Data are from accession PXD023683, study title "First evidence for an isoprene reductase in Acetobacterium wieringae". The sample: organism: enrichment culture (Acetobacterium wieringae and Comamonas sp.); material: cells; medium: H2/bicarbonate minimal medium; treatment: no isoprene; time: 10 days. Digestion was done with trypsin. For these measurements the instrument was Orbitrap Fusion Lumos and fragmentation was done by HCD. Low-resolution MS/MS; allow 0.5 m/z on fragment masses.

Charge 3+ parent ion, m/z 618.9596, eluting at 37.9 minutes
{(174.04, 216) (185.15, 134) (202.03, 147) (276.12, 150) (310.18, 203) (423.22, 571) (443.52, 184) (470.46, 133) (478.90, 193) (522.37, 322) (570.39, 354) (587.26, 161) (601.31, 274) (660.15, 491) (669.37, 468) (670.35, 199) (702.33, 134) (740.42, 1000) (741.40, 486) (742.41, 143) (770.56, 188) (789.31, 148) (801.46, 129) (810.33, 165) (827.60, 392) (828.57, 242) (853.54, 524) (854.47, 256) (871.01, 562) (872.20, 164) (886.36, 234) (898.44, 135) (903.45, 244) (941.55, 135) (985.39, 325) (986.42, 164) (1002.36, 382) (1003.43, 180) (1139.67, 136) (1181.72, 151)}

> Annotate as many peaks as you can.
174.04  a2
185.15  b2-NH3
202.03  b2
276.12  y2
423.22  y3
522.37  y4
660.15  y11^2
669.37  y5
670.35  y5+i
740.42  y6
827.60  y14^2
853.54  y7
854.47  y7+i
871.01  y15^2
886.36  b8-NH3
903.45  b8
1002.36  b9
1003.43  b9+i
1181.72  y10

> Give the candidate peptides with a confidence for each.
NSDGYHNDVIAFVFEK (99%)

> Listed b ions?
b2, b8 and b9.